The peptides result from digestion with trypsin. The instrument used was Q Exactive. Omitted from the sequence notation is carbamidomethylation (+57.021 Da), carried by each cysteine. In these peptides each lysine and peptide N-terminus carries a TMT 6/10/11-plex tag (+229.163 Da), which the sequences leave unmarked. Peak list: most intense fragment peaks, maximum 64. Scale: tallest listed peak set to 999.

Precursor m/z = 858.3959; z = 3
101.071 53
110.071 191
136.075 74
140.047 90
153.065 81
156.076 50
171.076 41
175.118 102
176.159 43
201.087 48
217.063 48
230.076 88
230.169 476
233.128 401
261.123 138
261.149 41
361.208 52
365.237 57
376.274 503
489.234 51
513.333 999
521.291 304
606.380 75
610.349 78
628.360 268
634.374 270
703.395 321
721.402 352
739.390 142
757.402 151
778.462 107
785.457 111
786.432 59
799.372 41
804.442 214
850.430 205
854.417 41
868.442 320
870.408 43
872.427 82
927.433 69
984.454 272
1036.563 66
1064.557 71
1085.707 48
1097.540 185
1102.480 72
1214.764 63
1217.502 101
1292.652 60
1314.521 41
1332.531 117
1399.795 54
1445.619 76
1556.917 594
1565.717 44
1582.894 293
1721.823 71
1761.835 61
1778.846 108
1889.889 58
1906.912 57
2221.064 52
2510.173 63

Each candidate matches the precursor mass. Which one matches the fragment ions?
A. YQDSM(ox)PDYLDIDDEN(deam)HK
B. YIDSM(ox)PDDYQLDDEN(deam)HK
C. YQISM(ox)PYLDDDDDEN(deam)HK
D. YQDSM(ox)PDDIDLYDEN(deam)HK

YQISM(ox)PYLDDDDDEN(deam)HK, choice C. Matched fragment ions of the b and y series: 6 for A, 5 for B, 13 for C and 6 for D.

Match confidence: firm
Labelled peaks:
immonium Q	101.07
immonium H	110.07
immonium Y	136.08
intact tag	230.17
internal-PY-CO	233.13
internal-PY	261.12
a1	365.24
y1	376.27
internal-PYLD	489.23
y2	513.33
b2	521.29
a3	606.38
y3-H2O	610.35
y3	628.36
b3	634.37
b4-H2O	703.40
b4	721.40
y4-H2O	739.39
y4	757.40
b5-CH4SO	804.44
b5-H2O	850.43
y5-H2O	854.42
b5	868.44
y5	872.43
b7-CH4SO	1064.56
y7	1102.48
y8	1217.50
y9-H2O	1314.52
y9	1332.53
y10	1445.62